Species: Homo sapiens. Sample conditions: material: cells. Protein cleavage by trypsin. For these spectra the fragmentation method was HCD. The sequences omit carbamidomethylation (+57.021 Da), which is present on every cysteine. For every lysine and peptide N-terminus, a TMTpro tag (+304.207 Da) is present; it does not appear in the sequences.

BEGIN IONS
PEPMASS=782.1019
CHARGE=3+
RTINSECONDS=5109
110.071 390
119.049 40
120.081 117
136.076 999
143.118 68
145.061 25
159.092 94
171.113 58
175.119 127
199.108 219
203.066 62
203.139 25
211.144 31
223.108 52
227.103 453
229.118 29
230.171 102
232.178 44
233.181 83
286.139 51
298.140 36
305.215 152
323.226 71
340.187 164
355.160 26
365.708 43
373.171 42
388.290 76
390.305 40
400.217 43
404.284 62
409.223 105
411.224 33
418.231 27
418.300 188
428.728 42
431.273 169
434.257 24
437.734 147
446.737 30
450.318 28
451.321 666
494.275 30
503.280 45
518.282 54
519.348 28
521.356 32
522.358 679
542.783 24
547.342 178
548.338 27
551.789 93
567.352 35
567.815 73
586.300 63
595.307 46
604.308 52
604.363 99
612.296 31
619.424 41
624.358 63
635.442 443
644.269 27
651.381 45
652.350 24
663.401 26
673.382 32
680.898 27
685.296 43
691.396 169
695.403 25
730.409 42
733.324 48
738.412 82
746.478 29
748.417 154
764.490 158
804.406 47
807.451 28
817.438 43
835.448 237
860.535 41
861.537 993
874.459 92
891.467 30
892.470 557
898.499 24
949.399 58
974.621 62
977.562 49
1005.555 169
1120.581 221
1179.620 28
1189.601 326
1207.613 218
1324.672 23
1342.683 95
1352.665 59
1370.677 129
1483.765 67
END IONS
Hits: {"LEGSGSGLDSYLPELAK": "99%"}
Modifications: only the fixed ones
Formula: C92[13C]14H172N20[15N]4O34
Monoisotopic mass: 2343.2819 Da
Error: +0.8 ppm
Backbone bonds with an ion: 16 of 16
From protein: Dedicator of cytokinesis protein 9 (DOCK9, Q9BZ29)
Residues: 305-321
Taxon: Homo sapiens
Precursor neutral mass: 2343.284 Da
Interpreted peaks:
136.076: imm(Y)
861.537: y5
522.358: y2
451.321: y1
892.470: b7
227.103: internal-PE
635.442: y3
1189.601: b10-H2O
835.448: b6
1120.581: b9
199.108: internal-PE-CO
1207.613: b10
418.300: b1
547.342: b2
691.396: b4
1005.555: b8
431.273: y5 2+
340.187: internal-LPE
764.490: y4
748.417: b5
305.215: cleaved tag
1370.677: b11
604.363: b3
1342.683: a11
874.459: b7-H2O
143.118: internal-GL-CO
1483.765: b12
974.621: y6
203.066: internal-DS
1352.665: b11-H2O
171.113: internal-GL
286.139: internal-GLD
977.562: a8
817.438: b6-H2O
373.171: internal-SGLD
730.409: b5-H2O
390.305: a1
411.224: internal-PELA
673.382: b4-H2O
211.144: internal-LP
746.478: y4-H2O
229.118: internal-LD
807.451: a6
1179.620: a10
519.348: a2
663.401: a4
145.061: internal-GS